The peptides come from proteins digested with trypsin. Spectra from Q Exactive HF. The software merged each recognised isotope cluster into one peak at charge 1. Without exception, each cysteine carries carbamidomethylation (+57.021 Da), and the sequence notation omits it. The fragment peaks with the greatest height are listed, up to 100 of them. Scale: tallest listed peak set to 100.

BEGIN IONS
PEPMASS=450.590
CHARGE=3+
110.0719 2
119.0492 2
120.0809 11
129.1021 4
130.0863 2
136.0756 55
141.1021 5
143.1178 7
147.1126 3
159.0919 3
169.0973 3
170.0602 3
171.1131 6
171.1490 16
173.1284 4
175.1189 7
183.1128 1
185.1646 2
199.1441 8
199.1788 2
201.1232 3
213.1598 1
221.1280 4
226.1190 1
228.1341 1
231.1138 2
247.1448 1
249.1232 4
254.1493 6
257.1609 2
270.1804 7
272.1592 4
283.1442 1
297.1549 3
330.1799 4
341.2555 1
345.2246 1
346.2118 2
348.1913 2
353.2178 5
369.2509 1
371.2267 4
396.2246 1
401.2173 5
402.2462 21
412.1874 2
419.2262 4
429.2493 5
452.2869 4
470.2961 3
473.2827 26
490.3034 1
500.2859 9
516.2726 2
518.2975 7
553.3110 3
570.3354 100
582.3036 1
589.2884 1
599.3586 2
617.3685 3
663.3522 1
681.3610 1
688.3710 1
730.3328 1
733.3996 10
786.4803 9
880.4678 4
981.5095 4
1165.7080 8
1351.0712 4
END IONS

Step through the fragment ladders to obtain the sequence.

Since the precursor at m/z 450.590 has charge 3+, its neutral mass is 1348.748 Da.

Reading from the C-terminal end, the y series starts at water plus a proton (19.018):
y1 175.1189: +156.1011 = R
y3 345.2246: +170.1057 = a gap that fits A + V, or G + L/I (order open)
y4 402.2462: +57.0216 = G
y5 473.2827: +71.0365 = A
y6 570.3354: +97.0527 = P
y7 733.3996: +163.0642 = Y
y8 880.4678: +147.0682 = F
y9 981.5095: +101.0417 = T
From the final y ion to the full peptide (MH+): 368.25 = a stretch that the mass alone does not identify

b fragments, read from the N-terminus, starting with one proton (1.007):
b2 199.1441: +198.1368 = a mass that would fit V + V
b3 270.1804: +71.0363 = A
b4 369.2509: +99.0705 = V
b5 470.2961: +101.0452 = T
b6 617.3685: +147.0724 = F

The steps fix {198.1368}AVTFYPAG{170.1057}R, where a mass stands for residues that they leave open.

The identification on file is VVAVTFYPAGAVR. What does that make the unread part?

VV accounts for the 198.1368 gap (calc. 198.137).
AV accounts for the 170.1057 gap (calc. 170.106).
Its calculated mass is 1348.750 Da, and the precursor gives 1348.748.

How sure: near certain, 99%
Peak assignments: 120.08 F immonium, 136.08 Y immonium, 141.10 internal PA-CO, 143.12 internal VA-CO, 169.10 internal PA, 171.11 internal VA, 171.15 a2, 173.13 internal VT-CO, 175.12 y1, 183.11 internal VT-H2O, 199.14 b2, 201.12 internal VT, 221.13 internal TF-CO, 226.12 internal PAG, 228.13 internal GAV, 231.11 internal TF-H2O, 249.12 internal TF, 254.15 internal AVT-H2O, 257.16 y2-NH3, 270.18 b3, 272.16 internal AVT, 297.15 internal PAGA, 330.18 internal VTF-H2O, 341.26 a4, 345.22 y3, 348.19 internal VTF, 369.25 b4, 371.23 internal VAVT, 396.22 internal PAGAV, 402.25 y4, 412.19 internal TFY, 419.23 internal AVTF, 452.29 b5-H2O, 470.30 b5, 473.28 y5, 553.31 y6-NH3, 570.34 y6, 599.36 b6-H2O, 617.37 b6, 733.40 y7, 880.47 y8, 981.51 y9